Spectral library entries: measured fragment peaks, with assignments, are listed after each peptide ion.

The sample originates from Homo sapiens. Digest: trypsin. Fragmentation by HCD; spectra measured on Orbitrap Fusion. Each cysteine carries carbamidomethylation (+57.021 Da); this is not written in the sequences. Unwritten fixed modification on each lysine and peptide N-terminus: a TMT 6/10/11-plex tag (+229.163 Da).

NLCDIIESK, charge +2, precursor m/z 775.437
120.080, 616
133.043, 293 <imm. C(cam)>
136.075, 864
158.092, 240
159.091, 193
159.133, 170
171.091, 250
173.129, 178
173.149, 494
175.118, 1060
175.156, 600
186.153, 403
188.159, 748
212.103, 164
226.276, 819
228.155, 168
229.166, 206
230.170, 10000 <tag ion>
247.196, 288
248.180, 1228
262.151, 169
273.213, 251
276.065, 204
313.243, 209
315.259, 931
316.218, 672 <a1>
329.240, 185
330.272, 187
343.207, 171
343.254, 1358
344.212, 2629 <b1>
344.252, 171
345.201, 189
376.275, 3165 <y1>
389.147, 505 <internal LCD>
429.301, 644 <a2>
447.313, 231
448.235, 227
456.340, 642
457.294, 975 <b2>
463.306, 1934 <y2>
489.360, 382
513.355, 170
534.344, 188
557.386, 206
574.340, 285 <y3-H2O>
576.391, 684
585.380, 952
589.330, 206 <a3>
589.429, 237
592.349, 1451 <y3>
617.324, 561 <b3>
646.351, 242
660.369, 318
705.434, 1789 <y4>
715.334, 291 <b4-NH3>
716.423, 438
719.390, 297
726.427, 189
727.413, 190
731.357, 192
732.353, 4564 <b4>
733.343, 842
760.424, 264
765.909, 1227
766.926, 929 <precursor-NH3^2>
816.464, 275
817.457, 297
818.516, 1246 <y5>
833.494, 239
844.469, 550
845.439, 1837 <b5>
926.523, 214
930.533, 227
933.541, 532 <y6>
958.518, 1200 <b6>
964.534, 528
965.525, 190
973.527, 480
1042.558, 166
1059.567, 163 <a7>
1060.555, 438
1076.568, 170
1083.589, 337
1087.566, 1069 <b7>
1093.570, 1169 <y7>
1103.575, 163
1174.612, 258
1192.621, 312
1206.655, 1062 <y8>
1207.673, 420
1216.647, 208
1319.741, 175
1320.709, 675
1373.739, 190
1374.734, 512
1375.718, 543
1390.762, 384
1391.759, 1885
1392.744, 2574
Confidence in the match: secure, 99%

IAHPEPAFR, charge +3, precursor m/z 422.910
120.080, 1111 <imm. F>
141.102, 460 <internal PA-CO>
158.092, 728 <y1-NH3>
169.097, 1270 <internal PA>
173.150, 140
175.119, 2354 <y1>
175.157, 148
181.109, 220
190.097, 355
191.117, 265 <internal AF-CO>
199.107, 4268 <internal PE-CO>
219.113, 230 <internal AF>
226.250, 101
226.282, 266
227.102, 1914 <internal PE>
230.170, 2732 <tag ion>
245.642, 876 <y4^2>
248.181, 339
254.184, 146
262.153, 119
262.182, 844
276.178, 898 <b3^2>
305.160, 1052 <y2-NH3>
315.258, 1599 <a1>
316.165, 406 <internal PAF>
322.187, 494 <y2>
324.155, 171 <internal PEP>
333.191, 208
342.269, 452
343.253, 4368 <b1>
358.228, 185
358.689, 129 <y6^2>
360.280, 121
370.301, 221
375.226, 568
376.198, 351 <y3-NH3>
376.274, 608
386.296, 1183 <a2>
389.226, 262 <b5^2>
393.224, 970 <y3>
399.203, 108
413.288, 364
414.290, 8960 <b2>
416.236, 107
421.258, 112
430.243, 183
449.778, 109
456.224, 100
472.264, 215 <y4-H2O>
473.250, 1294 <y4-NH3>
487.309, 132
487.779, 108
490.276, 10000 <y4>
503.269, 183
505.315, 108
522.355, 103
523.354, 2450 <a3>
550.344, 145
551.349, 3591 <b3>
601.307, 735 <y5-H2O>
619.318, 1388 <y5>
680.351, 102
716.371, 1796 <y6>
Confidence in the match: secure, 99%

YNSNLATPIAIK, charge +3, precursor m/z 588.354
120.081, 1619
135.029, 374
136.075, 722 <imm. Y>
157.356, 326
161.974, 326
173.091, 376 <internal AT>
175.118, 594
183.149, 5737 <internal PI-CO>
186.387, 370
211.143, 2166 <internal PI>
224.138, 446
226.256, 1898
226.287, 1301
230.170, 4954 <tag ion>
239.978, 396
282.182, 2026 <internal PIA>
329.238, 505
343.253, 571
345.196, 745
345.674, 412
346.167, 740
354.677, 762
367.272, 423
376.275, 7388 <y1>
385.771, 571 <y5^2>
393.234, 1226 <b1>
411.222, 571
442.240, 394
456.338, 813
489.359, 4893 <y2>
491.299, 555
507.277, 1526 <b2>
508.270, 475
515.302, 632
522.785, 1033
523.295, 463
535.270, 629
560.396, 8115 <y3>
569.419, 1061
576.295, 698 <b3-H2O>
592.346, 617
594.312, 1787 <b3>
618.349, 541
640.459, 907
642.361, 731
673.482, 2563 <y4>
680.351, 1092
707.366, 645
708.350, 10000 <b4>
747.339, 740
770.536, 3684 <y5>
793.440, 1567 <a5>
821.438, 3274 <b5>
844.394, 506
864.469, 589
865.455, 428
871.575, 630 <y6>
892.479, 2068 <b6>
949.501, 720
975.502, 856 <b7-H2O>
993.516, 909 <b7>
Confidence in the match: secure, 99%

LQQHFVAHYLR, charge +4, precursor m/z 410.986
120.080, 1680 <imm. F>
136.075, 569 <imm. Y>
139.086, 130
158.092, 736 <y1-NH3>
167.078, 290
167.094, 145
175.119, 1832 <y1>
190.097, 255
190.634, 290
198.631, 4866
199.180, 155
212.628, 10000
215.138, 170
219.148, 158
226.276, 404
230.170, 1473 <tag ion>
231.113, 184
243.134, 264
247.195, 112
248.180, 275
249.124, 145
249.160, 110
263.152, 827
271.176, 109 <y2-NH3>
277.150, 1720
287.183, 101
287.681, 123
288.203, 301 <y2>
294.666, 186 <y4^2>
305.161, 550
310.688, 280
315.259, 205 <a1>
319.694, 839
322.187, 1995
333.692, 647
343.254, 421 <b1>
346.207, 161
354.721, 278
359.211, 105
360.202, 110 <b4-NH3^2>
360.280, 130
365.236, 129
368.718, 351 <b4^2>
376.275, 1324
393.232, 409
396.252, 101
416.189, 184
424.251, 380
433.219, 226
434.214, 126
442.252, 170 <b5^2>
446.245, 175
451.221, 1040
463.307, 649
471.311, 283 <b2>
472.306, 115
473.295, 116
475.343, 102
487.302, 131
490.318, 277
512.301, 104
513.286, 115
525.294, 195
540.300, 196
553.292, 1444
564.312, 1263
566.311, 130
582.307, 109
588.326, 106 <y4>
591.359, 116
599.373, 314 <b3>
600.360, 114
623.332, 153
659.364, 251 <y5>
660.357, 142
663.387, 135
666.378, 479
677.398, 540
758.426, 125 <y6>
788.418, 124
806.443, 500
Confidence in the match: secure, 99%

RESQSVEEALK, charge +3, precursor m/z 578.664
157.133, 267
158.054, 361
158.092, 1319
159.112, 282
175.118, 10000
175.157, 312
176.120, 317
188.159, 630
225.677, 287
226.271, 1613
227.102, 1356
230.170, 4340 <tag ion>
244.161, 419
248.179, 934
255.108, 353
258.161, 286 <b2^2>
259.197, 425
273.120, 1263
287.190, 1531
290.145, 365
301.676, 426 <b3^2>
327.178, 714
341.181, 309
344.154, 701
351.708, 504
361.183, 321
372.277, 1203
376.274, 4323 <y1>
395.224, 846
397.208, 362
400.215, 498 <b5-H2O^2>
400.273, 2217
409.220, 1796 <b5^2>
443.310, 330
444.758, 1400
458.256, 319
458.755, 558 <b6^2>
460.250, 2240
471.311, 4836
489.360, 1781 <y2>
509.277, 628
512.234, 367
523.269, 1219 <b7^2>
542.341, 405
560.397, 1624 <y3>
572.663, 368 <precursor-H2O^3>
573.805, 446
574.298, 495
587.801, 1452 <b8^2>
623.315, 690 <b9^2>
669.412, 948
686.347, 2034
689.449, 1412 <y4>
696.406, 366
697.406, 5429
713.376, 339 <b4-NH3>
730.391, 348 <b4>
757.385, 1595
768.478, 440
772.413, 371
782.401, 511
788.425, 566
789.441, 622 <a5>
790.437, 748
796.473, 1248
800.422, 879 <b5-NH3>
801.456, 343 <y5-NH3>
817.437, 560 <b5>
818.473, 1219 <y5>
867.517, 720
870.462, 644
888.501, 381
927.489, 1584
981.520, 367
982.531, 2957
984.510, 561
998.525, 4326
1000.530, 3418
1002.533, 4218
1174.577, 424 <b8>
Confidence in the match: secure, 99%